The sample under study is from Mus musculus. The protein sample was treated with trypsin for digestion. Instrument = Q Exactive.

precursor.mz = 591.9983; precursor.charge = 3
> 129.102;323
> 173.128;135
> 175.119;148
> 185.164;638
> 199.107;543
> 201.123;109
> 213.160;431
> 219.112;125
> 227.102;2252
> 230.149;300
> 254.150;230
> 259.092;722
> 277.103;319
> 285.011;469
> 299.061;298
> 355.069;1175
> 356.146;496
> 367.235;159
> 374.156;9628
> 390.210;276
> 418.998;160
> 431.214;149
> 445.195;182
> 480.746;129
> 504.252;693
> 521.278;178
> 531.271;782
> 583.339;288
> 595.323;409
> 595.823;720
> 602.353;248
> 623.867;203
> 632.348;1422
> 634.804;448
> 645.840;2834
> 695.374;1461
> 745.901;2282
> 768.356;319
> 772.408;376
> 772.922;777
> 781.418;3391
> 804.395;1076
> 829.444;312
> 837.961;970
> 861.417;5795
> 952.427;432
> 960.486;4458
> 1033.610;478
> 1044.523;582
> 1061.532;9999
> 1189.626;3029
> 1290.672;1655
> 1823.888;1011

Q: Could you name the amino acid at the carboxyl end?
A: R = arginine.

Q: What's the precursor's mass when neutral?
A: (m/z − 1.00728) × 3 = 1772.973 Da.

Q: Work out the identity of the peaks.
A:
1061.532  y11
861.417  y9
960.486  y10
781.418  y16²⁺
1189.626  y12
645.840  y13²⁺
745.901  y15²⁺
1290.672  y13
695.374  y14²⁺
632.348  y6
804.395  y8
837.961  y17²⁺
531.271  y11²⁺
504.252  y5
185.164  a2
213.160  b2
595.323  y12²⁺
772.408  y16-H2O²⁺
829.444  y17-NH3²⁺
230.149  int. TK
390.210  y4
521.278  y16³⁺
367.235  b4-H2O
431.214  y9²⁺
175.119  y1
173.128  int. TV-CO
480.746  y10²⁺
201.123  int. TV

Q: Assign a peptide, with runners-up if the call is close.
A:
1) VLATVTKTVGGDKNGGTR - high, 99%